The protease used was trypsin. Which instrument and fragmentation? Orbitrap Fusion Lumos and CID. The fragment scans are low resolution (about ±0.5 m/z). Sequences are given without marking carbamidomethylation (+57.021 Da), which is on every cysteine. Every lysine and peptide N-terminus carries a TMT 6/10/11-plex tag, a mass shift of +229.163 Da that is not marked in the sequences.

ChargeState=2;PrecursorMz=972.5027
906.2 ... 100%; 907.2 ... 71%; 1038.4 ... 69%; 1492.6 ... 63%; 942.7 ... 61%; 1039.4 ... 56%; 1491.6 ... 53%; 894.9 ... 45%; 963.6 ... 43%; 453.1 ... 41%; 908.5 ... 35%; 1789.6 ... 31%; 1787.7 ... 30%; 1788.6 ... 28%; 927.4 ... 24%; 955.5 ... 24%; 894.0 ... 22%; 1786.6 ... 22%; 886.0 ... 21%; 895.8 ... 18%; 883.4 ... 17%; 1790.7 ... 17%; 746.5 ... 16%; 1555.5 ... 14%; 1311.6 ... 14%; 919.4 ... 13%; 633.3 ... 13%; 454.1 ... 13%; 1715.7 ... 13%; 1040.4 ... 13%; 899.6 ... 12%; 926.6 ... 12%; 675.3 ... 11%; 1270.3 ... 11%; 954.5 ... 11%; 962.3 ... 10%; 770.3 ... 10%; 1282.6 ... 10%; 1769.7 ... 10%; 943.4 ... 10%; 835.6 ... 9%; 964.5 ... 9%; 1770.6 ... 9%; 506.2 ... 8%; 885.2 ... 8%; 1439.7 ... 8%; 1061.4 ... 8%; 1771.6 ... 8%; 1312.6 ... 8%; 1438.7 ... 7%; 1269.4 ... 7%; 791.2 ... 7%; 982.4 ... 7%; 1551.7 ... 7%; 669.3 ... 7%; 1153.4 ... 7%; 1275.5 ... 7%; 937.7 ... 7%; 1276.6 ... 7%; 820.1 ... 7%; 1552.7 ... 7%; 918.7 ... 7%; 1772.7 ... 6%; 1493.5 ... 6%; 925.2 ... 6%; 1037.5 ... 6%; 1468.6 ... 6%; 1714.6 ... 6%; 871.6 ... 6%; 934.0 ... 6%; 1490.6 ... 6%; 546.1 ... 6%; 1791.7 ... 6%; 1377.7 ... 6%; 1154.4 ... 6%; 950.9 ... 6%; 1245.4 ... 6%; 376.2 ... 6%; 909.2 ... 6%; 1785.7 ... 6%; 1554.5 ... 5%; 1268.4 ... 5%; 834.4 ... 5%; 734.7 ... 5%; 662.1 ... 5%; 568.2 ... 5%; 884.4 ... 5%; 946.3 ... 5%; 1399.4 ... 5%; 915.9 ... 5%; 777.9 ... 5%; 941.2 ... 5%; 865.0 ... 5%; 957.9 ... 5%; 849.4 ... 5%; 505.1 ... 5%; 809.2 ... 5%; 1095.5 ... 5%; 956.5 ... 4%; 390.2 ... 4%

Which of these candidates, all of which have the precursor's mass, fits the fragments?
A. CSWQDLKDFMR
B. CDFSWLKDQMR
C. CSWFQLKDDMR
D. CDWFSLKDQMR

The answer is A. b and y ions matched: 16 for A, 12 for B, 8 for C and 12 for D.

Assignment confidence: secure
Peak identities: 390.2 is b(1); 453.1 is y(3); 454.1 is y(3) 13C; 568.2 is y(4); 746.5 is b(8)^2+; 777.9 is y(10)^2+; 791.2 is b(4); 906.2 is b(5); 907.2 is b(5) 13C; 963.6 is parent-H2O^2+; 1038.4 is y(6); 1039.4 is y(6) 13C; 1153.4 is y(7); 1154.4 is y(7) 13C; 1491.6 is b(8); 1769.7 is b(10); 1770.6 is b(10) 13C